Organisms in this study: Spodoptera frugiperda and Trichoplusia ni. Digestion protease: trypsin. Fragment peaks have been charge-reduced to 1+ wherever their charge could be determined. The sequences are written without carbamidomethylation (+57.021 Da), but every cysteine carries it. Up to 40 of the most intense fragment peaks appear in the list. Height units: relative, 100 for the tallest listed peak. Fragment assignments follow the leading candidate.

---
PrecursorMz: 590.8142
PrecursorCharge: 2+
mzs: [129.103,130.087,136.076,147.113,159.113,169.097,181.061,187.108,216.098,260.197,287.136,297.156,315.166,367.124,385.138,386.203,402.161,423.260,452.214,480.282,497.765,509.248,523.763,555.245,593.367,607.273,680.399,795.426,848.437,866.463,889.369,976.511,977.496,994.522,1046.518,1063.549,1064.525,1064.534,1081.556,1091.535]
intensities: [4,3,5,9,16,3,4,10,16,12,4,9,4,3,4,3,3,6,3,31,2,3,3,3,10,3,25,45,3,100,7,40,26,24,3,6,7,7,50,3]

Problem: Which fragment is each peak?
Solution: [(147.11, "y1"), (260.20, "y2"), (423.26, "y3"), (480.28, "y4"), (593.37, "y5"), (680.40, "y6"), (795.43, "y7"), (866.46, "y8"), (994.52, "y9"), (497.77, "y9^2+"), (1081.56, "y10"), (187.11, "b2"), (315.17, "b3"), (386.20, "b4"), (129.10, "y1-H2O"), (130.09, "y1-NH3"), (976.51, "y9-H2O"), (977.50, "y9-NH3"), (1063.55, "y10-H2O"), (1064.53, "y10-NH3"), (169.10, "b2-H2O"), (297.16, "b3-H2O"), (159.11, "a2"), (216.10, "internal SQ"), (287.14, "internal SQA"), (402.16, "internal SQAD"), (136.08, "imm Y")]

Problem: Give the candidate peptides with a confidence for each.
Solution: VSQADSLGYLK [confident]

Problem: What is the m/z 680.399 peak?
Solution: m/z 680.399 corresponds to y6, i.e. the last 6 residues (SLGYLK), charge 1+.

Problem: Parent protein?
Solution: Protein disulfide-isomerase TMX3 (LOC113501532, A0A7E5WEC3, Trichoplusia ni), residues 130 to 140.